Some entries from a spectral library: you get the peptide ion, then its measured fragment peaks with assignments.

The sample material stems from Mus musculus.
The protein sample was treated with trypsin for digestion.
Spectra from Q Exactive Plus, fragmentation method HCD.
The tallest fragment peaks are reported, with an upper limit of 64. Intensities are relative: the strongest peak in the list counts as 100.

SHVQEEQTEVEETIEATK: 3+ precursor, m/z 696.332
147.1126: 50 [y_1]; 159.0908: 19; 175.1187: 55; 183.1118: 23; 185.0908: 17;
185.1637: 15; 189.0863: 17; 199.1798: 51; 200.1393: 28; 201.1232: 46;
213.0856: 16; 215.1380: 19; 217.0823: 41; 218.1497: 35; 225.0977: 38 [b_2];
227.1743: 26; 228.1331: 20; 229.1173: 18; 234.1437: 17; 235.1434: 24;
241.0807: 17; 248.1595: 17 [y_2]; 263.1382: 22; 319.1971: 83 [y_3]; 324.1647: 19 [b_3];
362.1331: 17; 378.1658: 22; 387.1871: 24; 434.2229: 46; 448.2414: 38 [y_4];
451.1819: 20; 452.2206: 18 [b_4]; 461.2049: 32 [b_8-H2O 2+]; 479.2202: 34; 522.2446: 19;
533.2861: 63; 550.2469: 25; 561.3220: 18 [y_5]; 581.2696: 29 [b_5]; 597.2902: 30;
632.3447: 30; 636.3091: 32; 662.3649: 26 [y_6]; 678.3510: 45; 687.8809: 51;
688.3746: 71; 710.3110: 38 [b_6]; 791.4120: 37 [y_7]; 806.4136: 18; 819.4249: 21;
838.3662: 29 [b_7]; 860.4890: 73; 886.4421: 22; 892.4547: 32; 902.4510: 16 [y_8-H2O];
920.4570: 100 [y_8]; 921.4374: 41; 929.4184: 17; 1019.5248: 39 [y_9]; 1048.5173: 17;
1068.4546: 20 [b_9]; 1162.5757: 17; 1163.5900: 39; 1218.6348: 24
Match confidence: 99%